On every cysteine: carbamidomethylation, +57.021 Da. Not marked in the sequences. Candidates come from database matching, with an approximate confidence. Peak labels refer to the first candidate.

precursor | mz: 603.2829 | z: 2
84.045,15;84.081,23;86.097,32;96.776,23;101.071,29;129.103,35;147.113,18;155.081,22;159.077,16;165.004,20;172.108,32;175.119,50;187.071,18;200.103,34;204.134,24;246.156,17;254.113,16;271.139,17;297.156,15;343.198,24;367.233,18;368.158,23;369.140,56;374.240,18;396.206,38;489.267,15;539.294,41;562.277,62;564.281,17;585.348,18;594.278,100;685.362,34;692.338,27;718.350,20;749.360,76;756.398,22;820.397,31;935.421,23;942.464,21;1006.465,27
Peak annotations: 84.045 [imm E-H2O], 86.097 [imm L/I], 101.071 [a1], 159.077 [int AD-CO], 172.108 [a2], 175.119 [y1], 187.071 [int AD], 200.103 [b2], 254.113 [b3-NH3], 271.139 [b3], 368.158 [b4-H2O], 369.140 [b4-NH3], 564.281 [y4], 594.278 [p-H2O^2], 685.362 [y7-CH4SO], 692.338 [y6], 749.360 [y7], 756.398 [y8-CH4SO], 820.397 [y8], 935.421 [y9], 942.464 [y10-CH4SO], 1006.465 [y10]
Best candidate: QAADAGGAELM[+15.9949]R
Conf.: 99%
PTMs: oxidation on M11 | Elemental formula: C47H80N16O19S | Monoisotopic mass: 1204.5506 Da | Precursor mass error: +0.5 ppm | Matched intensity: 61% | Backbone bonds with an ion: 7 of 11 | Stretches of unproven order: Q1-A2, G7-A8, E9-M11

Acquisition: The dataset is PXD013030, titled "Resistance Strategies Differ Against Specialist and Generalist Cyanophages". Digestion: trypsin. MS instrument: Q Exactive | fragmentation: HCD.